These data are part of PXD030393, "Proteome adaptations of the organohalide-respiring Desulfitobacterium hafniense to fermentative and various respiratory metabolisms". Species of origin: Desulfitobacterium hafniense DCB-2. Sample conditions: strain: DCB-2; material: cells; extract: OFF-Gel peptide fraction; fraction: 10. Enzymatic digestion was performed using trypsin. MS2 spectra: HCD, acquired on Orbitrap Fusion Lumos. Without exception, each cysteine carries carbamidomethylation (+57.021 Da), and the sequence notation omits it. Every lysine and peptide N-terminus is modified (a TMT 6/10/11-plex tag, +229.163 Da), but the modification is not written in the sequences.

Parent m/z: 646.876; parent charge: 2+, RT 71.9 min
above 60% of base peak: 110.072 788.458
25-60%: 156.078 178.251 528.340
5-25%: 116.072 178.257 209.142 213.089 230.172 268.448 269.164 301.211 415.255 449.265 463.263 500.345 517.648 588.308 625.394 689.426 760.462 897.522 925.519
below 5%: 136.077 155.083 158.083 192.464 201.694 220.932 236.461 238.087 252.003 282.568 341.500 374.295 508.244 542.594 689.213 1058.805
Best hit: ANLPYHVIH, confident
Chemical formula: C58[13C]4H94N15[15N]O14 | Theoretical neutral mass: 1291.7240 Da | Protein's organism: Desulfitobacterium hafniense | Order taken from the database: none
Fragment annotation: 110.072 H immonium; 136.077 Y immonium; 156.078 y1; 230.172 intact tag; 269.164 y2; 301.211 b1; 415.255 b2; 463.263 b6++; 500.345 a3; 528.340 b3; 625.394 b4; 760.462 a5; 788.458 b5; 897.522 a6; 925.519 b6